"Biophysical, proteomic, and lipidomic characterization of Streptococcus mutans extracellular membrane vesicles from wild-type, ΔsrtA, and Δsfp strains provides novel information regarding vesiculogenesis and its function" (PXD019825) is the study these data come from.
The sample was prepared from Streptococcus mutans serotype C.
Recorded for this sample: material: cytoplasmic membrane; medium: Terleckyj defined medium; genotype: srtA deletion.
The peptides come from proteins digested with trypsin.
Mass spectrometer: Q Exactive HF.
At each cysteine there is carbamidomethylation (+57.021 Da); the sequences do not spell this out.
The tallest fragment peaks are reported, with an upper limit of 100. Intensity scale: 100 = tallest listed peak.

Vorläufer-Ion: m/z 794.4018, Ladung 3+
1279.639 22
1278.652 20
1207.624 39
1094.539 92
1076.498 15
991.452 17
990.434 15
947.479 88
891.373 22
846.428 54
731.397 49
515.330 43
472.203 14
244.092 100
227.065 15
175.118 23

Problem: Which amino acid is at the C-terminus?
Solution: Arginine, i.e. R.

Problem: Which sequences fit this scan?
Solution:
- DQVEGAQYVIALFTDTDLVQR | 0.99

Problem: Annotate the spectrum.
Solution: 175.118 y1+ | 227.065 b2-NH3+ | 244.092 b2+ | 472.203 b4+ | 515.330 y4+ | 731.397 y6+ | 846.428 y7+ | 891.373 b8+ | 947.479 y8+ | 990.434 b9+ | 1094.539 y9+ | 1207.624 y10+ | 1278.652 y11+

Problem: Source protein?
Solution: Nitroreductase family protein (IGS65_002115, A0AAX1K3F2), residues 67 to 87.

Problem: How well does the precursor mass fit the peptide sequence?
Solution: Expected m/z 794.4043; deviation -3.1 ppm.

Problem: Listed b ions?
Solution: b2, b4, b8 and b9.